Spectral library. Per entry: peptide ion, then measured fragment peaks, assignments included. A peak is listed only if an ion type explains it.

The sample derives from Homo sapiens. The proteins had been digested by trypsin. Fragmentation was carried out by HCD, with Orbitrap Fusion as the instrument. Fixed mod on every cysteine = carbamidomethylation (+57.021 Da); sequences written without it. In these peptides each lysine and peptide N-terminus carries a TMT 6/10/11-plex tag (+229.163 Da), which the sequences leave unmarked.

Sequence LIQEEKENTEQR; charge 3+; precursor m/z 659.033
158.092 135 y1-17
175.118 497 y1
230.170 999 cleaved tag
286.149 115 y2-17
303.177 605 y2
315.259 237 a1
343.253 448 b1
428.342 55 a2
456.339 265 b2
533.269 50 y4
567.305 61 y7^2+
584.394 136 b3
600.371 77 b6^2+
622.822 56 y8-18^2+
630.280 55 y5-17
631.827 103 y8^2+
647.311 106 y5
664.893 132 b7^2+
713.443 114 b4
721.917 125 b8^2+
760.378 82 y10^2+
772.437 72 b9^2+
776.349 72 y6
816.923 231 y11^2+
828.445 46 b10-17^2+
836.963 168 b10^2+
842.475 94 b5
900.977 183 b11^2+
Match probability: 99%

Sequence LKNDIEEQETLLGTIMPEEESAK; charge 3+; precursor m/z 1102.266
187.144 45 int TL-28
199.107 57 int PE-28
215.139 47 int TL
227.102 96 int PE
230.170 414 cleaved tag
343.253 56 b1
356.146 50 int PEE
376.275 315 y1
447.313 132 y2
465.294 367 b4^2+
509.765 85 y7^2+
521.836 88 b5^2+
534.343 257 y3
586.356 162 b6^2+
650.878 265 b7^2+
663.387 160 y4
714.907 400 b8^2+
770.922 50 b9-17^2+
779.429 661 b9^2+
792.430 200 y5
820.948 662 b10-18^2+
829.953 753 b10^2+
877.491 269 b11-18^2+
886.498 275 b11^2+
921.468 115 y6
929.579 178 b4
943.035 130 b12^2+
971.554 75 b13^2+
1000.520 77 y7-18
1013.063 83 b14-18^2+
1018.524 999 y7
1042.661 59 b5
1149.562 342 y8
1171.713 92 b6
1262.650 91 y9
1300.746 91 b7
1420.711 209 y11
1428.817 80 b8
1533.796 74 y12
1557.857 61 b9
1558.859 66 b9 isotope
1658.887 46 b10
Match probability: 99%